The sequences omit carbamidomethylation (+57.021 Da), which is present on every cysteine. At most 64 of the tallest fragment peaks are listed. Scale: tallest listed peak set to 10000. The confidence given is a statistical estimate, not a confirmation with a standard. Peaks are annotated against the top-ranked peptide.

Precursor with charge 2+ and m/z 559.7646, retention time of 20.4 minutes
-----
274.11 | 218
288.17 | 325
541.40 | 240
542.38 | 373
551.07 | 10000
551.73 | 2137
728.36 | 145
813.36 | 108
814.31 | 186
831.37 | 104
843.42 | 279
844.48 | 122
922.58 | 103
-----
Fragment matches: 288.17 (y2 +IR) | 843.42 (y7) | 831.37 (b7) | 813.36 (b7-18) | 814.31 (b7-17) | 551.07 (parent-18^2+) | 551.73 (parent-17^2+) | 844.48 (y7 iso1)
Call: QFDSSHEIR
Assignment confidence: very likely
Alternatives: none close
Mods: none
Theoretical neutral mass: 1117.5152 Da
Mass error: -0.5 ppm
Matched intensity: 92%
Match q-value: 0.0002
Taxon: Mycobacterium tuberculosis
Neutral mass: 1117.515 Da
Residues whose order the peaks leave open: Q1-F2, D3-E7, I8-R9

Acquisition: The specimen is from Mycobacterium tuberculosis variant bovis BCG. Conditions of this sample: strain: BCG; material: membrane vesicles; extract: SDS-PAGE in-gel tryptic digest. Digestion of the proteins employed trypsin. Data acquired on LTQ Orbitrap Velos Pro. Low-resolution MS/MS; allow 0.5 m/z on fragment masses.